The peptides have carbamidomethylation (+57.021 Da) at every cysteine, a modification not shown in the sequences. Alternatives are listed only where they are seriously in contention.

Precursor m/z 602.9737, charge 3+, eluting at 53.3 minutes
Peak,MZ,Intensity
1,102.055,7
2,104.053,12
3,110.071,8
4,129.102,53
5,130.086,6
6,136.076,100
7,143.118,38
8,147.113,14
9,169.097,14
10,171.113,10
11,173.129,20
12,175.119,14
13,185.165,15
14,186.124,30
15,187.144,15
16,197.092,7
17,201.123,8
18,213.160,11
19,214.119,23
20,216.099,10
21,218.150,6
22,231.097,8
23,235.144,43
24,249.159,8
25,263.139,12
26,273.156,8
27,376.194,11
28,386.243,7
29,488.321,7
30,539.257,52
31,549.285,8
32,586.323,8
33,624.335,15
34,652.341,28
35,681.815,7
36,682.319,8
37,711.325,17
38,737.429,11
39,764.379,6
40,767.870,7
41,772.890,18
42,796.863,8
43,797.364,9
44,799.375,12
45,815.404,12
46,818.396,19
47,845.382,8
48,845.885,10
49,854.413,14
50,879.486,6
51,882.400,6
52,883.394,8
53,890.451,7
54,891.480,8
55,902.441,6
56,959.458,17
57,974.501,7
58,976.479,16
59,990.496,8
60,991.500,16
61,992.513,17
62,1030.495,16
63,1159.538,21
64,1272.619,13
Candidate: VYSGKIEAGSYIYNSR 0.99
Mods: none | Molecular formula: C81H123N21O26 | Theoretical neutral mass: 1805.8948 Da | Mass error: +2.5 ppm | Share of listed intensity explained: 47% | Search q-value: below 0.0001
Peak assignments: imm. E = 102.055, imm. Y = 136.076, y1 = 175.119, int GK = 186.124, int AGS = 216.099, a2 = 235.144, b2 = 263.139, int SGK = 273.156, y3 = 376.194, y4 = 539.257, y5 = 652.341, b14-H2O(2+) = 764.379, y14(2+) = 772.890, y6 = 815.404, y15(2+) = 854.413, y7 = 902.441, y8 = 959.458, b10-H2O = 974.501, b10 = 992.513, y9 = 1030.495, y10 = 1159.538, y11 = 1272.619

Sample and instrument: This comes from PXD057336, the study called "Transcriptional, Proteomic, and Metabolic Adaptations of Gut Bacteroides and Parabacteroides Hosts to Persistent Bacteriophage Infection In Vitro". Enzyme used for proteolysis: trypsin. Data were collected with HCD fragmentation on Orbitrap Exploris 480.